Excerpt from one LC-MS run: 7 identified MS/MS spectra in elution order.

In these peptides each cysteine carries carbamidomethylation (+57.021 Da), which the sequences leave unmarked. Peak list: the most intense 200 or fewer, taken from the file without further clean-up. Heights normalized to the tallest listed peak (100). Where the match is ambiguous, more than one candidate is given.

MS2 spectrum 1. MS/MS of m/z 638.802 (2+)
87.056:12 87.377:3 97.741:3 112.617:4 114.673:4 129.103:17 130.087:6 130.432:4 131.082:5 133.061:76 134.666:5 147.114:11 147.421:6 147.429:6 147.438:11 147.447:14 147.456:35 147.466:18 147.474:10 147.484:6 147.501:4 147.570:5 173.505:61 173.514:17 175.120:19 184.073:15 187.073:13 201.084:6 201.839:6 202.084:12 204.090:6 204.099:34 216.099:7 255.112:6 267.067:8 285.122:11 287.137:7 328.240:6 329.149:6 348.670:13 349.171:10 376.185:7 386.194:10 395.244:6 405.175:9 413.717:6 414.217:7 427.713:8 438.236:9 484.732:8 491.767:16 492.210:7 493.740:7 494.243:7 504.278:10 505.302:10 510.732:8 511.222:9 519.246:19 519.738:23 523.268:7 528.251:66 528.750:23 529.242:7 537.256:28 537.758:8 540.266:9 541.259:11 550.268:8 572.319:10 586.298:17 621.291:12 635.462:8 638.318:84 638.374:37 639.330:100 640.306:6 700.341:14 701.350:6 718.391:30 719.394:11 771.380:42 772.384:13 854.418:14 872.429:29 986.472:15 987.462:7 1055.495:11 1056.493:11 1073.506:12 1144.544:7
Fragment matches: {"87.056": "Imm-N", "133.061": "y1", "184.073": "int. NS-H2O", "187.073": "y2-NH3", "202.084": "int. NS", "204.099": "y2", "216.099": "int. NT", "287.137": "int. NTA", "386.194": "b8++", "405.175": "y4", "414.217": "b4", "427.713": "b9-H2O++", "484.732": "b10-H2O++", "493.740": "b10++", "494.243": "b10++ 13C", "528.251": "b11-H2O++", "528.750": "b11-H2O++ 13C", "537.256": "b11++", "537.758": "b11++ 13C", "586.298": "b6", "700.341": "b7", "701.350": "b7 13C", "771.380": "b8", "772.384": "b8 13C", "854.418": "b9-H2O", "872.429": "b9", "986.472": "b10", "1055.495": "b11-H2O", "1056.493": "b11-H2O 13C", "1073.506": "b11", "1144.544": "b12"}
Top candidate: KGNNTANATNSAN (confidence 99%)
Calculated mass: 1275.5804 Da; Matched intensity: 40%; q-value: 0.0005; Measured neutral mass: 1275.589 Da

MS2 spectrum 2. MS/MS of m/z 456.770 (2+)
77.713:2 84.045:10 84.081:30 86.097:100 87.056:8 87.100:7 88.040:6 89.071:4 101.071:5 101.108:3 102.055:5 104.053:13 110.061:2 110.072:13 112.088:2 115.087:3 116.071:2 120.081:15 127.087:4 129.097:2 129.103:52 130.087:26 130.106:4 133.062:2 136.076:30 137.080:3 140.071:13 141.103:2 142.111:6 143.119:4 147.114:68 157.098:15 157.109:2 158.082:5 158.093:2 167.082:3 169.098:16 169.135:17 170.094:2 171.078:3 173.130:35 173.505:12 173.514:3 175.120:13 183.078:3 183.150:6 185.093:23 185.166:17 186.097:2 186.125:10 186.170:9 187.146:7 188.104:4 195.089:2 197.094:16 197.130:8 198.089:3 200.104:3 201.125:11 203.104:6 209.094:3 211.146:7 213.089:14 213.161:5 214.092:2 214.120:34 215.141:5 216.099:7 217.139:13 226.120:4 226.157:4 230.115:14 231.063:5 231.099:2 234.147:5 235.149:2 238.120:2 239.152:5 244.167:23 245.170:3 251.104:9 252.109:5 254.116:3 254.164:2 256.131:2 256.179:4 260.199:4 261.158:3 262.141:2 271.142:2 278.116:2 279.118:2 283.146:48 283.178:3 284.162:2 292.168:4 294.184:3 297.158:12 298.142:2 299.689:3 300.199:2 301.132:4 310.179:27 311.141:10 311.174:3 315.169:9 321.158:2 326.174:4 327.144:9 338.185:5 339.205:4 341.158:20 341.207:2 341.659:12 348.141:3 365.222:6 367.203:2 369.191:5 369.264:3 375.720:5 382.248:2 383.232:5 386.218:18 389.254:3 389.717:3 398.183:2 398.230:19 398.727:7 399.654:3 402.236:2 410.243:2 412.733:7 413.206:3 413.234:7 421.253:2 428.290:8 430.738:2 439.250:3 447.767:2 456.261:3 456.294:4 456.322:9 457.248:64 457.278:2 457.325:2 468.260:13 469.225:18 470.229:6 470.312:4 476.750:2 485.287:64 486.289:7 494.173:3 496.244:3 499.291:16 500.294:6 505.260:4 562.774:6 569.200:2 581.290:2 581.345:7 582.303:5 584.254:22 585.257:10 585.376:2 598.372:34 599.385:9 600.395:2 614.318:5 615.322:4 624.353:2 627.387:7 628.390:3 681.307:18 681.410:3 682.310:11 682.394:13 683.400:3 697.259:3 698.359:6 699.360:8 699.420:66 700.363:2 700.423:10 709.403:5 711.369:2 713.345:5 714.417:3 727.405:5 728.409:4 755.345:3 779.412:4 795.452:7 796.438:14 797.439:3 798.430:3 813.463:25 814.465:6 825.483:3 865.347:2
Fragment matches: {"86.097": "Imm-L/I", "87.056": "Imm-N", "87.100": "Imm-L/I 13C", "112.088": "Imm-R-NH3", "133.062": "y1", "186.125": "a2", "197.094": "b2-NH3", "213.089": "y2-NH3", "214.092": "y2-NH3 13C", "214.120": "b2", "230.115": "y2", "297.158": "b3-H2O", "298.142": "b3-NH3", "299.689": "y5++", "315.169": "b3", "341.207": "y6-H2O++", "369.191": "y3-NH3", "369.264": "int. LVR", "386.218": "y3", "398.230": "y7-H2O++", "410.243": "b4-H2O", "447.767": "parent-H2O++", "468.260": "y4-NH3", "470.312": "int. TLVR", "485.287": "y4", "486.289": "y4 13C", "581.345": "y5-NH3", "598.372": "y5", "681.410": "y6-H2O", "682.394": "y6-NH3", "683.400": "y6-NH3 13C", "699.420": "y6", "700.423": "y6 13C", "795.452": "y7-H2O", "796.438": "y7-NH3", "797.439": "y7-NH3 13C", "813.463": "y7", "814.465": "y7 13C"}
Top candidate: VNTLVRPN (confidence 99%)
Calculated mass: 911.5189 Da; Matched intensity: 31%; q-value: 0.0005; Measured neutral mass: 911.525 Da

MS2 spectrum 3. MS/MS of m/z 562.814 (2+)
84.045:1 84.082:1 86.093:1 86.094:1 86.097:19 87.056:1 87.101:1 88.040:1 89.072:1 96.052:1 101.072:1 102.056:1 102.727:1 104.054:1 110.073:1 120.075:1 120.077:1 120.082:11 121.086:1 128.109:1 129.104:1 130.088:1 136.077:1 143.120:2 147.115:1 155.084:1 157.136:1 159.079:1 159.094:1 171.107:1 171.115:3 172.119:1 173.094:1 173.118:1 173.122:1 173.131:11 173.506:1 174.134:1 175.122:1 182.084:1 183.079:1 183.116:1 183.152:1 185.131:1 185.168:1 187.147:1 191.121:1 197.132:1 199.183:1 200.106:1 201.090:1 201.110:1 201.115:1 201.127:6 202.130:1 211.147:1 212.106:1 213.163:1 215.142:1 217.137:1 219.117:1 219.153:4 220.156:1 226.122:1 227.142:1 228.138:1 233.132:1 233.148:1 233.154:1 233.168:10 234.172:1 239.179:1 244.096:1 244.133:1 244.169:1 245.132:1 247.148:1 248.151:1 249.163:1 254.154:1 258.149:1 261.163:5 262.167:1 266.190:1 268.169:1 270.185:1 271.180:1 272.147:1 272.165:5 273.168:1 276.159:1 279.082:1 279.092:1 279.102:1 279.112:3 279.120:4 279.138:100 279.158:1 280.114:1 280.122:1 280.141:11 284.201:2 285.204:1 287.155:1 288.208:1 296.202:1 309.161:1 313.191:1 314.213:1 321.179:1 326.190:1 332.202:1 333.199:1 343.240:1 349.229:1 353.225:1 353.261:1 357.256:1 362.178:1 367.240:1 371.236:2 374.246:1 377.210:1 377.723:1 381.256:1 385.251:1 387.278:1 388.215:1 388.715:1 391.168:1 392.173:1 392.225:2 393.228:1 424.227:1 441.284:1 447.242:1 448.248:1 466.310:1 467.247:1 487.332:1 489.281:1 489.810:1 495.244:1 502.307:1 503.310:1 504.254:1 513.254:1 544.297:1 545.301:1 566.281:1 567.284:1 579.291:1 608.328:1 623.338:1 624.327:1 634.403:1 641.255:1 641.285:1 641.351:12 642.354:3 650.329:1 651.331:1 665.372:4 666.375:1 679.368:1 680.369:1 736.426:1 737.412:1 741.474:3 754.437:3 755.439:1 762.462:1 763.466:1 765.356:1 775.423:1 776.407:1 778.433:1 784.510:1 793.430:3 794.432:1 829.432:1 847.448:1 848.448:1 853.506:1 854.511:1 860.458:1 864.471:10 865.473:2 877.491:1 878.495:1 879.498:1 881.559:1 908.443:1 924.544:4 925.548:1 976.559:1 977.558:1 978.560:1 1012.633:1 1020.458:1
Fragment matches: {"84.045": "Imm-Q-NH3", "86.097": "Imm-L/I", "87.101": "Imm-L/I 13C", "88.040": "Imm-D", "101.072": "Imm-Q", "120.082": "Imm-F", "121.086": "Imm-F 13C", "136.077": "Imm-Y", "175.122": "y1", "233.168": "a2", "234.172": "a2 13C", "261.163": "b2", "262.167": "b2 13C", "271.180": "y2-NH3", "288.208": "y2", "313.191": "int. LAQ", "332.202": "b3", "387.278": "y3", "388.215": "y6-H2O++", "388.715": "y6-H2O++ 13C", "424.227": "y7-NH3++", "489.281": "y8++", "502.307": "y4", "503.310": "y4 13C", "665.372": "y5", "666.375": "y5 13C", "775.423": "y6-H2O", "776.407": "y6-NH3", "793.430": "y6", "794.432": "y6 13C", "847.448": "y7-NH3", "848.448": "y7-NH3 13C", "864.471": "y7", "865.473": "y7 13C", "977.558": "y8", "978.560": "y8 13C"}
Top candidate: FLAQYDVLR (confidence 98%)
Calculated mass: 1123.6026 Da; Matched intensity: 25%; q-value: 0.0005; Measured neutral mass: 1123.613 Da

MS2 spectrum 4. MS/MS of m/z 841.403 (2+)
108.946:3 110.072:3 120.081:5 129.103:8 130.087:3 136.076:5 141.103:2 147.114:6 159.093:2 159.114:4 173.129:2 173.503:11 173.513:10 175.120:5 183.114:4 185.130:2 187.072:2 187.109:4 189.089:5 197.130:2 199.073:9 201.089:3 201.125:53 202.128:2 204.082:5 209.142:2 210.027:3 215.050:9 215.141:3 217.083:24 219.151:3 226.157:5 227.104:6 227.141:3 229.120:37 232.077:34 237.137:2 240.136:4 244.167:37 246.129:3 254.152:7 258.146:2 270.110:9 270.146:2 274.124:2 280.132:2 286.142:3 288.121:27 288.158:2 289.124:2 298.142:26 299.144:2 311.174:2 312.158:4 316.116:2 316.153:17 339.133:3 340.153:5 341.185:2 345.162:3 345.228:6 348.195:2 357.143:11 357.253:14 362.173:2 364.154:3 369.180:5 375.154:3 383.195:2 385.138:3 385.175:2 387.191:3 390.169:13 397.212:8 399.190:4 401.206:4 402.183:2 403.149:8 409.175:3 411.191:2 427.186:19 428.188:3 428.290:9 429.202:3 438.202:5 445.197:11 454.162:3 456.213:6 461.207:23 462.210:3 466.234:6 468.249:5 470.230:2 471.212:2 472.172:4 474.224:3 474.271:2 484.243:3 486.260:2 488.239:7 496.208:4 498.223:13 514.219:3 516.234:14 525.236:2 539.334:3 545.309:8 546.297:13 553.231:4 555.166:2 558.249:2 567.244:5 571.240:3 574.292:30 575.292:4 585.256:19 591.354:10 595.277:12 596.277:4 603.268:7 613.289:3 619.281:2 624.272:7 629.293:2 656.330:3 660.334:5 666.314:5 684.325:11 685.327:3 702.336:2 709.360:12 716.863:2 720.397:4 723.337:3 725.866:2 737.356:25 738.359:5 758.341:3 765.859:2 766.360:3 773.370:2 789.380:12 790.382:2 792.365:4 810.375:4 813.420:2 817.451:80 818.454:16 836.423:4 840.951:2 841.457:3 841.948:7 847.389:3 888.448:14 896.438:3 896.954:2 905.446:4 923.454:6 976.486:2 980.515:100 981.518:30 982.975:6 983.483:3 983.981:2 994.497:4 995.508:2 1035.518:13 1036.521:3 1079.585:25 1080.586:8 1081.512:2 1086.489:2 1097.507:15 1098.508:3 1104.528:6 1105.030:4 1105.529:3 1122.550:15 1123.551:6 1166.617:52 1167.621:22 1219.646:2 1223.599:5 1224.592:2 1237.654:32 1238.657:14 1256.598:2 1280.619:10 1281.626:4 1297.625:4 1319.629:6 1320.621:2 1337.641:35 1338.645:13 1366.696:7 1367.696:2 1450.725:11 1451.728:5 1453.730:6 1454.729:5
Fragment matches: {"120.081": "Imm-F", "175.120": "y1", "204.082": "a2", "232.077": "b2", "345.162": "b3", "345.228": "y3", "402.183": "b4", "474.271": "y4", "545.309": "y5", "660.334": "y6", "716.863": "y14-H2O++", "725.866": "y14++", "789.380": "y7", "790.382": "y7 13C", "888.448": "y8", "1035.518": "y9", "1036.521": "y9 13C", "1122.550": "y10", "1123.551": "y10 13C", "1223.599": "y11", "1224.592": "y11 13C", "1280.619": "y12", "1281.626": "y12 13C", "1319.629": "y13-H2O", "1337.641": "y13", "1338.645": "y13 13C", "1450.725": "y14", "1451.728": "y14 13C"}
Top candidate: ACIGGTSFVEDAEGLR (confidence 99%)
Calculated mass: 1680.7777 Da; Matched intensity: 15%; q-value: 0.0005; Measured neutral mass: 1680.791 Da

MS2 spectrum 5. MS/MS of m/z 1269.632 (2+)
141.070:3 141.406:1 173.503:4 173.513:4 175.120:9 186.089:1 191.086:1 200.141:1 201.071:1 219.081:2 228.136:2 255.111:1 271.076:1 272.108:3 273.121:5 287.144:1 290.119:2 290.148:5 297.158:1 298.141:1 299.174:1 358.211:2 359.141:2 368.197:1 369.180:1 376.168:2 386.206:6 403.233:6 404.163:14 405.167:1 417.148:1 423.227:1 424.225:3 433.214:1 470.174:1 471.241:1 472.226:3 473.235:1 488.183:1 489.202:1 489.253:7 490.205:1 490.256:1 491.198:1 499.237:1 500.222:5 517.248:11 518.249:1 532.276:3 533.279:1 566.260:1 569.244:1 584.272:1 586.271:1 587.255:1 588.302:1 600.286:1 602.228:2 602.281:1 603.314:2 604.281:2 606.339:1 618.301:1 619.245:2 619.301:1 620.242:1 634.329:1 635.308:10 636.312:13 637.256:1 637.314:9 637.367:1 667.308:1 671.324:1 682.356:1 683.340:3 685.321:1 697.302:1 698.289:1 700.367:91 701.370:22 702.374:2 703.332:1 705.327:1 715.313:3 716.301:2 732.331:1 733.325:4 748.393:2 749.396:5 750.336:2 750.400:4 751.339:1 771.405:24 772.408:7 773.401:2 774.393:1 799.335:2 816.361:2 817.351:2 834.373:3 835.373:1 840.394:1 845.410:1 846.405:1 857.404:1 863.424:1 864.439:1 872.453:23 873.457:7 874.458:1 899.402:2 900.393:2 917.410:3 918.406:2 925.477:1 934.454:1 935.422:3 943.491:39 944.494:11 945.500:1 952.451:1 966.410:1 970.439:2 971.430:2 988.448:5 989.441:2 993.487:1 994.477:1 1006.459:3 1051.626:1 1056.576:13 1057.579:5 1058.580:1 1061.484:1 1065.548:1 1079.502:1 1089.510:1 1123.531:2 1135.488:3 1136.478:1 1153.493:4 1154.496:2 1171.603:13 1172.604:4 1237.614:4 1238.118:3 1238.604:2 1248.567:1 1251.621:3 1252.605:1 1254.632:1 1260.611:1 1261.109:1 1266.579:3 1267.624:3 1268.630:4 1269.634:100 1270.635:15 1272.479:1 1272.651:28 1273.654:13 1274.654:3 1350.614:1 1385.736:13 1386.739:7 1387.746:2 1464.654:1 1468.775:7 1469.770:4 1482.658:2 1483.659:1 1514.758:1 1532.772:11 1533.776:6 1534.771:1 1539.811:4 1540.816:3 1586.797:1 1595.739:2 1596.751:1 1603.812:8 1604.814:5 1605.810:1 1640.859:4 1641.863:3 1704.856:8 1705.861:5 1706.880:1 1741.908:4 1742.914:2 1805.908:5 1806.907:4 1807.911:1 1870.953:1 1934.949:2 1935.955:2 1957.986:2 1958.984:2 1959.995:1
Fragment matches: {"175.120": "y1", "186.089": "int. AN", "191.086": "a2", "200.141": "int. NI-CO", "201.071": "b2-H2O", "219.081": "b2", "228.136": "int. NI", "272.108": "b3-H2O", "273.121": "y2-NH3", "290.119": "b3", "290.148": "y2", "298.141": "int. PAE", "299.174": "int. ANI", "369.180": "int. APAE", "376.168": "a4", "386.206": "y3-NH3", "403.233": "y3", "404.163": "b4", "405.167": "b4 13C", "489.253": "a5", "490.256": "a5 13C", "499.237": "b5-H2O", "500.222": "b5-NH3", "517.248": "b5", "518.249": "b5 13C", "532.276": "y4", "533.279": "y4 13C", "586.271": "b6-H2O", "587.255": "b6-NH3", "603.314": "y5", "604.281": "b6", "682.356": "y6-H2O", "683.340": "y6-NH3", "700.367": "y6", "701.370": "y6 13C", "702.374": "y6 13C2", "705.327": "a7", "715.313": "b7-H2O", "716.301": "b7-NH3", "733.325": "b7", "771.405": "y7", "772.408": "y7 13C", "816.361": "b8-H2O", "817.351": "b8-NH3", "834.373": "b8", "835.373": "b8 13C", "917.410": "b9-H2O", "918.406": "b9-H2O 13C", "935.422": "b9", "988.448": "b10-H2O", "1006.459": "b10"}
Top candidate: MSANISETTAMITDIANAPAEIDR isolated at M+3 (confidence 85%); alternatively other (confidence 15%)
Calculated mass: 2534.1993 Da; Matched intensity: 33%; Measured neutral mass: 2537.249 Da (M+3 peak)

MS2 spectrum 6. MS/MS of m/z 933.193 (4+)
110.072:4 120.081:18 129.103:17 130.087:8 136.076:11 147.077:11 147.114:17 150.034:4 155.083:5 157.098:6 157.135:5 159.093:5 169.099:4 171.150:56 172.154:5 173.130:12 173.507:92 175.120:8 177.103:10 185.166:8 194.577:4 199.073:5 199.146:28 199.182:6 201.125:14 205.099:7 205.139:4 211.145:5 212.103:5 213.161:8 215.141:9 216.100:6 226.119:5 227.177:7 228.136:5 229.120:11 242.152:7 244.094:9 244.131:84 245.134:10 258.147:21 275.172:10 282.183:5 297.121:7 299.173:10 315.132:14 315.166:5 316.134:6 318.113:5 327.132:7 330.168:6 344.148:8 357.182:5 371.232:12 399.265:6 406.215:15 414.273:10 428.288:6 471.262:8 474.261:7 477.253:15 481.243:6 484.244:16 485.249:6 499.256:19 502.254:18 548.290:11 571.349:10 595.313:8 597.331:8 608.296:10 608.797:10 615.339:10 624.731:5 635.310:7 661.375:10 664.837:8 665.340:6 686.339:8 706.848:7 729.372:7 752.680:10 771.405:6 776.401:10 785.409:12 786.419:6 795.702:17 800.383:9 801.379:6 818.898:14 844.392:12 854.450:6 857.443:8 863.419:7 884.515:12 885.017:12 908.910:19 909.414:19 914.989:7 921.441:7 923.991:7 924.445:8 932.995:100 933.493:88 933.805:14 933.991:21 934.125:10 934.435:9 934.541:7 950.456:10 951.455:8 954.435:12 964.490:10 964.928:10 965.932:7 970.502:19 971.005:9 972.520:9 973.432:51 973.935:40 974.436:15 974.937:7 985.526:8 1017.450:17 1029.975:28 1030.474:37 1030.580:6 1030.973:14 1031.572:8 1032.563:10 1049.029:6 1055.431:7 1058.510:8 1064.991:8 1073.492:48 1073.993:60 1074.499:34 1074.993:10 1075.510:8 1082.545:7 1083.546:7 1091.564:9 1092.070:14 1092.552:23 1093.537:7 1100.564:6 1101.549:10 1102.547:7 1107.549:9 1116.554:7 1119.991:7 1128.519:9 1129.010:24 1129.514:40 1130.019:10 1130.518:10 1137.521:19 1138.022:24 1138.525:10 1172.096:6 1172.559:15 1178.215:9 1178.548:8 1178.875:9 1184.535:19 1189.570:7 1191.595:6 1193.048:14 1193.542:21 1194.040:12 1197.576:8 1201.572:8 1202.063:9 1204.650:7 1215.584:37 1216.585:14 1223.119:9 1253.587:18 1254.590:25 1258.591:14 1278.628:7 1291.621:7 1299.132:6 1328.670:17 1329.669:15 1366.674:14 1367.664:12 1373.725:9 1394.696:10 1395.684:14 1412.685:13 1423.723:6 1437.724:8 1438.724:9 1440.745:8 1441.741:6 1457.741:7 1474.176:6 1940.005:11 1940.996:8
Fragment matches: {"110.072": "Imm-H", "129.103": "y1-H2O", "130.087": "y1-NH3", "147.114": "y1", "171.150": "a2", "172.154": "a2 13C", "199.146": "b2", "258.147": "y2-NH3", "275.172": "y2", "315.166": "int. VQS", "330.168": "int. SIE", "344.148": "int. VED", "357.182": "int. DLQ", "406.215": "y3", "428.288": "int. KVSL", "477.253": "y4", "548.290": "y5", "608.296": "b11++", "608.797": "b11++ 13C", "661.375": "y6", "664.837": "b12++", "665.340": "b12++ 13C", "686.339": "b6", "776.401": "y7", "785.409": "b7", "786.419": "b7 13C", "844.392": "y15++", "908.910": "y16++", "909.414": "y16++ 13C", "964.490": "y9", "964.928": "y17-NH3++", "973.432": "y17++", "973.935": "y17++ 13C", "974.436": "y17++ 13C2", "974.937": "y17++ 13C3", "985.526": "b9", "1029.975": "y18++", "1030.474": "y18++ 13C", "1030.973": "y18++ 13C2", "1073.492": "y19++", "1073.993": "y19++ 13C", "1074.499": "y19++ 13C2", "1074.993": "y19++ 13C3", "1082.545": "b10-H2O", "1083.546": "b10-H2O 13C", "1092.552": "y10", "1100.564": "b10", "1128.519": "y20-H2O++", "1129.010": "y20-NH3++", "1129.514": "y20-NH3++ 13C", "1130.019": "y20-NH3++ 13C2", "1130.518": "y20-NH3++ 13C3", "1137.521": "y20++", "1138.022": "y20++ 13C", "1138.525": "y20++ 13C2", "1197.576": "b11-H2O", "1215.584": "b11", "1216.585": "b11 13C", "1328.670": "b12", "1329.669": "b12 13C", "1438.724": "b13-H2O"}
Top candidate: VVEDDKVSLDDLQQSIEEDEDHVQSTDIAAMQK (confidence 99%)
Calculated mass: 3728.7211 Da; Matched intensity: 39%; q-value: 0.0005; Measured neutral mass: 3728.743 Da

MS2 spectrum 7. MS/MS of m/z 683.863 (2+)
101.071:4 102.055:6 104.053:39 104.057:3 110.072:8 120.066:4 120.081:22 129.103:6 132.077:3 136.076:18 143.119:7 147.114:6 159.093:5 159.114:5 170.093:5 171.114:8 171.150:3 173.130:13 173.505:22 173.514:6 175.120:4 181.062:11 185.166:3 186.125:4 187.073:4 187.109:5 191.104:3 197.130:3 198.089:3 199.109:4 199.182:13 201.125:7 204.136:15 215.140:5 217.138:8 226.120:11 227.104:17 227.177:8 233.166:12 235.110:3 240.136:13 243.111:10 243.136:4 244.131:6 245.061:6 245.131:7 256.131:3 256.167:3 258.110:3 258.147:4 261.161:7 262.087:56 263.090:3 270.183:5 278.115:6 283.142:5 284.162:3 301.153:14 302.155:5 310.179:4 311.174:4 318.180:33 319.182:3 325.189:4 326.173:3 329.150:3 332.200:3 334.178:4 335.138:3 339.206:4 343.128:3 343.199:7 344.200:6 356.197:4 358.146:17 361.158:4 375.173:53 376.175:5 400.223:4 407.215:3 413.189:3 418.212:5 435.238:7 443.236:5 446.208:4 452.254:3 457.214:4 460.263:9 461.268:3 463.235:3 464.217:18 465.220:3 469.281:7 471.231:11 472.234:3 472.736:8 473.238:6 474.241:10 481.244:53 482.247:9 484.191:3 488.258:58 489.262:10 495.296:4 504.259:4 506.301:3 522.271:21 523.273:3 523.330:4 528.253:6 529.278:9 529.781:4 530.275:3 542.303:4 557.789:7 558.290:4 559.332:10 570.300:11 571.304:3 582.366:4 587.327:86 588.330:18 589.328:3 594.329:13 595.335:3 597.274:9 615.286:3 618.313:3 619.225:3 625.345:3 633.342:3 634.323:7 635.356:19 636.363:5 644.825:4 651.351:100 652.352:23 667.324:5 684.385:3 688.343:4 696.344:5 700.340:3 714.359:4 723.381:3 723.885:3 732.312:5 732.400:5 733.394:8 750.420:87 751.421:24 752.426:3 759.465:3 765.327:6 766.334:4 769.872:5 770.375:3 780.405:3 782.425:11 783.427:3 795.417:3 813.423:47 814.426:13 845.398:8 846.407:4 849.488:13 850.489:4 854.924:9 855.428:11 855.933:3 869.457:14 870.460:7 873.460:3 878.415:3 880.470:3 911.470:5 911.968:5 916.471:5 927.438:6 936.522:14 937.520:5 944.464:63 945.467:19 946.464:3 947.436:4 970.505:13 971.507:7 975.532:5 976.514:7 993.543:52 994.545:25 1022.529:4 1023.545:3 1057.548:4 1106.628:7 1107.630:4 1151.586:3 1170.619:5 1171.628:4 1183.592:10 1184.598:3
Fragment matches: {"102.055": "a1", "104.053": "Imm-M", "129.103": "y1-H2O", "136.076": "Imm-Y", "147.114": "y1", "186.125": "y2-H2O", "187.109": "y2-NH3", "204.136": "y2", "226.120": "int. GSV-H2O", "240.136": "int. IGS-H2O", "244.131": "int. GSV", "256.167": "int. VVG", "258.147": "int. IGS", "270.183": "int. VGI", "301.153": "y3-NH3", "302.155": "int. MIG", "318.180": "y3", "319.182": "y3 13C", "334.178": "int. GIY", "335.138": "int. YNG", "343.199": "int. GSVV", "413.189": "b4-H2O", "463.235": "y4-H2O", "464.217": "y4-NH3", "465.220": "y4-NH3 13C", "481.244": "y4", "482.247": "y4 13C", "594.329": "y5", "595.335": "y5 13C", "634.323": "y6-NH3", "651.351": "y6", "652.352": "y6 13C", "733.394": "y7-NH3", "750.420": "y7", "751.421": "y7 13C", "752.426": "y7 13C2", "849.488": "y8", "850.489": "y8 13C", "936.522": "y9", "937.520": "y9 13C", "975.532": "y10-H2O", "976.514": "y10-NH3", "993.543": "y10", "994.545": "y10 13C", "1106.628": "y11", "1107.630": "y11 13C"}
Top candidate: EMIGSVVGIYNGK (confidence 99%)
Calculated mass: 1365.6962 Da; Matched intensity: 36%; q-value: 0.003; Measured neutral mass: 1365.711 Da

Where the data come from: The sample under study is from Saccharomyces cerevisiae. Sample details: method: nano C18 LC, Orbitrap Fusion DDA, label-free. Digestion was done with trypsin. Precursors were fragmented using HCD.